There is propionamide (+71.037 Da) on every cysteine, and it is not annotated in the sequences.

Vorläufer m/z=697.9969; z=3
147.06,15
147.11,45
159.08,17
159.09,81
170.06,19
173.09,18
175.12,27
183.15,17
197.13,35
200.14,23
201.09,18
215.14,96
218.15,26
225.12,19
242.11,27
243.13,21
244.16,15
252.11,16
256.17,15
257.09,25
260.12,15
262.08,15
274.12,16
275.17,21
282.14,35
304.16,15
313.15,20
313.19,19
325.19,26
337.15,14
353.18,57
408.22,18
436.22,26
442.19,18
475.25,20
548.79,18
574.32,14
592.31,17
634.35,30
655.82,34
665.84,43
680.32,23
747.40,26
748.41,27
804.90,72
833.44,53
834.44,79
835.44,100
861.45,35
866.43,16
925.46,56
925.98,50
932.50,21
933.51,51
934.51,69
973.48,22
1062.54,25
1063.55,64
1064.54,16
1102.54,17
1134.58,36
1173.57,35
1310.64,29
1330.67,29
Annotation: y1 147.11; immonium W 159.09; y2-H2O 200.14; y2 218.15; b2 274.12; y11++ 548.79; y12++ 592.31; y13++ 665.84; y16++ 866.43; y13 1330.67
Hits:
* WSSCNIFSTQDHAAAAIAK (90%)
Elemental formula: C91H138N26O29S; Precursor mass error: -7.4 ppm; Matched intensity: 16%; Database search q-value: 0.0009; Source protein: Adenosylhomocysteinase (AHCY, Q3MHL4); Species: Bos taurus
Probable co-eluting peptide: EIGAIAQVHAENGDLVAEGAK (3+, m/z 698.03): b2 243.13; y3 275.17; y5 475.25; y6 574.32; y11 1102.54; y12 1173.57; y13 1310.64

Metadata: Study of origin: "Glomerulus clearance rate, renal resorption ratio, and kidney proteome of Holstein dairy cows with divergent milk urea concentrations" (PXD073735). Sample source (organism): Bos taurus. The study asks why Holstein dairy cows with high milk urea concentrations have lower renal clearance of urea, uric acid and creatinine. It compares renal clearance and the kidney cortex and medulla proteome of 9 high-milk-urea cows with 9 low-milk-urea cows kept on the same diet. Recorded for this sample: strain: German Holstein; material: kidney cortex and medulla; medium: total mixed ration, 15% crude protein. Cleavage enzyme: trypsin. The mass spectrometer used for acquisition was Q Exactive HF.